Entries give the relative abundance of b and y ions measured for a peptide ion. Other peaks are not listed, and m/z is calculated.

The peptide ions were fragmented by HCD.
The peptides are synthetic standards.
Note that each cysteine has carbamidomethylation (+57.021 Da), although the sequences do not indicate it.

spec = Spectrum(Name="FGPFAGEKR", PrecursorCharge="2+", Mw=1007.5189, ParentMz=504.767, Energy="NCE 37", mz=[175.119, 205.097, 280.661, 302.150, 303.214, 354.195, 402.722, 431.233, 489.278, 560.315, 707.383, 804.436, 861.458], i=[50, 11, 3, 11, 31, 12, 45, 29, 45, 100, 78, 24, 27], annotation=["y1", "b2", "y5^2", "b3", "y2", "y6^2", "y7^2", "y8^2", "y4", "y5", "y6", "y7", "y8"])

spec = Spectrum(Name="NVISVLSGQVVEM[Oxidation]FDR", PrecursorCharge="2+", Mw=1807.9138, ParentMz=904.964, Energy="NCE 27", mz=[175.119, 214.119, 327.203, 414.235, 513.303, 626.387, 713.292, 812.361, 911.429, 1096.509, 1183.541, 1296.625, 1395.694, 1482.726, 1595.810], i=[11, 55, 34, 13, 16, 15, 15, 26, 16, 51, 100, 78, 17, 53, 17], annotation=["y1", "b2", "b3", "b4", "b5", "b6", "y5", "y6", "y7", "y9", "y10", "y11", "y12", "y13", "y14"])

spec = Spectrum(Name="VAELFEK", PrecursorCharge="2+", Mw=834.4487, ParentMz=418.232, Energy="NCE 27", mz=[147.113, 171.113, 276.155, 300.155, 423.224, 536.308, 665.350, 736.388], i=[6, 27, 12, 4, 18, 21, 67, 100], annotation=["y1", "b2", "y2", "b3", "y3", "y4", "y5", "y6"])

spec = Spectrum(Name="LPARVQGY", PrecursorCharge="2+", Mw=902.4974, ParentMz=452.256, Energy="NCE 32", mz=[182.081, 211.144, 239.103, 367.161, 395.714, 438.282, 537.351, 622.331, 665.409, 693.368, 722.431, 790.421], i=[28, 5, 19, 2, 100, 4, 2, 11, 8, 64, 4, 96], annotation=["y1", "b2", "y2", "y3", "y7^2", "b4", "b5", "y5", "b6", "y6", "b7", "y7"])

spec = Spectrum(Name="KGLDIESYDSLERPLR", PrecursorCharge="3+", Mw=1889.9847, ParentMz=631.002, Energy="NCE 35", mz=[175.119, 186.124, 271.182, 288.203, 299.208, 385.256, 414.235, 435.761, 493.275, 527.319, 541.357, 574.807, 618.323, 656.361, 682.844, 739.386, 743.393, 796.899, 853.441, 870.516, 881.952, 1021.484], i=[67, 8, 11, 19, 9, 20, 15, 88, 3, 6, 6, 4, 38, 4, 36, 64, 4, 46, 29, 9, 100, 6], annotation=["y1", "b2", "y4^2", "y2", "b3", "y3", "b4", "y7^2", "y8^2", "b5", "y4", "y9^2", "y10^2", "b6", "y11^2", "y12^2", "b7", "y13^2", "y14^2", "y7", "y15^2", "b9"])

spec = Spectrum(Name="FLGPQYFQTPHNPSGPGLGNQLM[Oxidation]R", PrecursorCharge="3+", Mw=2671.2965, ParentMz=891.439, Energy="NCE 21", mz=[261.160, 318.181, 501.263, 621.817, 706.356, 715.846, 734.361, 795.894, 846.418, 910.447, 983.981, 1065.513, 1178.069, 1206.579, 1242.626], i=[50, 12, 12, 25, 25, 38, 12, 75, 63, 38, 88, 75, 25, 100, 38], annotation=["b2", "b3", "y9^2", "y12^2", "b6", "b12^2", "y6", "y15^2", "y16^2", "y17^2", "y18^2", "y19^2", "y21^2", "y22^2", "y12"])

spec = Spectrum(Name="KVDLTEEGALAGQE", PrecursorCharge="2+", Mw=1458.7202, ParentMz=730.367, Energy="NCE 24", mz=[148.060, 276.119, 333.140, 404.178, 456.282, 472.240, 517.262, 528.782, 557.329, 564.301, 592.812, 645.320, 656.841, 686.372, 774.363, 815.415, 872.436, 903.405, 943.473, 1056.557, 1127.594, 1184.616], i=[17, 29, 44, 40, 13, 13, 19, 18, 9, 22, 8, 8, 26, 10, 6, 16, 5, 5, 51, 82, 100, 21], annotation=["y1", "y2", "y3", "y4", "b4", "b9^2", "y5", "b10^2", "b5", "b11^2", "b12^2", "y7", "b13^2", "b6", "y8", "b7", "b8", "y9", "b9", "b10", "b11", "b12"])

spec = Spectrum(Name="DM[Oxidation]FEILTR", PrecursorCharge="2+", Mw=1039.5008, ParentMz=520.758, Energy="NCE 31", mz=[175.119, 263.070, 276.167, 389.251, 410.138, 463.244, 502.335, 539.181, 631.377, 778.446], i=[9, 46, 12, 27, 9, 2, 40, 6, 45, 100], annotation=["y1", "b2", "y2", "y3", "b3", "y7^2", "y4", "b4", "y5", "y6"])

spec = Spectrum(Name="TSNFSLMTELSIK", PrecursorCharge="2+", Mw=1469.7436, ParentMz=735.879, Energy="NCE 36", mz=[147.113, 189.087, 260.197, 303.130, 347.229, 450.198, 460.313, 589.356, 690.403, 821.444, 934.528, 1021.560, 1168.628, 1282.671], i=[57, 45, 43, 30, 81, 16, 62, 25, 63, 99, 66, 100, 30, 14], annotation=["y1", "b2", "y2", "b3", "y3", "b4", "y4", "y5", "y6", "y7", "y8", "y9", "y10", "y11"])

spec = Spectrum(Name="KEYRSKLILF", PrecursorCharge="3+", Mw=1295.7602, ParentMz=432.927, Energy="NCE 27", mz=[166.086, 258.145, 279.170, 396.722, 453.264, 509.806, 520.319, 566.348, 584.840, 792.436, 905.520, 1018.604], i=[100, 1, 17, 3, 20, 63, 6, 62, 12, 3, 8, 5], annotation=["y1", "b2", "y2", "b6^2", "b7^2", "b8^2", "y8^2", "b9^2", "y9^2", "b6", "b7", "b8"])

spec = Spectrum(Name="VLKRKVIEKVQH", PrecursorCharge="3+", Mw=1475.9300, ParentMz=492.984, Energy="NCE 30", mz=[156.077, 213.160, 284.135, 313.229, 362.763, 377.216, 383.204, 419.305, 483.827, 511.299, 547.874, 568.849, 597.408, 625.451, 632.896, 640.341, 661.438, 689.438, 724.519, 753.425], i=[100, 11, 8, 9, 25, 9, 10, 40, 20, 19, 12, 8, 25, 19, 98, 24, 72, 76, 10, 16], annotation=["y1", "b2", "y2", "b5^2", "b6^2", "y6^2", "y3", "b7^2", "b8^2", "y4", "b9^2", "y9^2", "b10^2", "b5", "y10^2", "y5", "b11^2", "y11^2", "b6", "y6"])

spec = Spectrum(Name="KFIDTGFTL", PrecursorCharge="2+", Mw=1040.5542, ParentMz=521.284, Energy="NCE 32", mz=[132.102, 233.150, 276.171, 380.218, 389.255, 455.737, 504.282, 538.287, 605.329, 662.351, 809.419, 910.467], i=[87, 100, 9, 1, 20, 7, 20, 1, 10, 53, 74, 25], annotation=["y1", "y2", "b2", "y3", "b3", "b8^2", "b4", "y5", "b5", "b6", "b7", "b8"])

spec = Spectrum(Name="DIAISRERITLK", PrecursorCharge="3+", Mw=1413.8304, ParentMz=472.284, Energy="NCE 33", mz=[147.113, 229.118, 260.197, 300.155, 471.262, 501.806, 558.348, 578.328, 593.867, 634.870, 650.409], i=[12, 10, 3, 2, 1, 4, 12, 6, 100, 4, 2], annotation=["y1", "b2", "y2", "b3", "b8^2", "y8^2", "y9^2", "b10^2", "y10^2", "b11^2", "y11^2"])

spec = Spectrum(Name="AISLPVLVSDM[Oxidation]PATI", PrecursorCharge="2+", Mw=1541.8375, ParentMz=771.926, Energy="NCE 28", mz=[132.102, 185.128, 233.150, 272.160, 304.187, 385.245, 401.239, 482.297, 548.275, 581.366, 663.302, 750.334, 793.518, 849.402, 962.486, 995.577, 1142.613, 1158.608, 1271.692, 1310.702], i=[4, 25, 46, 48, 1, 16, 100, 2, 10, 17, 2, 40, 14, 18, 10, 5, 15, 29, 2, 4], annotation=["y1", "b2", "y2", "b3", "y3", "b4", "y4", "b5", "y5", "b6", "y6", "y7", "b8", "y8", "y9", "b10", "b11", "y11", "y12", "b13"])